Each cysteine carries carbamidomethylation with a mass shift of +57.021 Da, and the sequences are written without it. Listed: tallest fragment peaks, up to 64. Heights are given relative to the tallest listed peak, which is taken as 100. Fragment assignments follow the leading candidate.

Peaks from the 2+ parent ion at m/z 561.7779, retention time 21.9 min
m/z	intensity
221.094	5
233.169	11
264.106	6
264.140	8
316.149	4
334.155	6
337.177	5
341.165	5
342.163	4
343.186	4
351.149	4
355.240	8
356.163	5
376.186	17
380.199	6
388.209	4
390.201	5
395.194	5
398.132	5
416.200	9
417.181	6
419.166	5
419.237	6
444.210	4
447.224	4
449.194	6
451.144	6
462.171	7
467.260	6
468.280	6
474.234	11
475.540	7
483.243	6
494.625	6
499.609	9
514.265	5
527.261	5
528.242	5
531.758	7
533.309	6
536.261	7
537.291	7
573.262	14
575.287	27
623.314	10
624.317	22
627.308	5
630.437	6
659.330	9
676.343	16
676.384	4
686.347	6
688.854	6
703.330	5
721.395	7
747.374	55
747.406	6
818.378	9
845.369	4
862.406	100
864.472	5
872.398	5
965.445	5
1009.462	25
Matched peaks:
mz,ion
233.169,a(2)+
376.186,b(3)+
447.224,b(4)+
474.234,y(4)+
575.287,y(5)+
676.343,y(6)+
747.374,y(7)+
845.369,y(8)-NH3+
862.406,y(8)+
1009.462,y(9)+
Best match: IFDATTNNAR (confidence 99%)
Modifications: none
Formula: C47H75N15O17
Theoretical neutral mass: 1121.5465 Da
Precursor mass error: -4.7 ppm
Share of listed intensity explained: 44%
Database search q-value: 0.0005
Measured neutral mass: 1121.541 Da
Order not shown by the fragments: N7-R10

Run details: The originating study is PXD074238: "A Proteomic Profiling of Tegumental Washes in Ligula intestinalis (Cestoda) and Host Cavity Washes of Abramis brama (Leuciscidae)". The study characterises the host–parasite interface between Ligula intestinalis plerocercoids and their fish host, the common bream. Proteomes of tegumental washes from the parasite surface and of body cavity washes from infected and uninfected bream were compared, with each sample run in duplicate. Enzymatic digestion was performed using trypsin. Acquisition instrument: timsTOF Pro.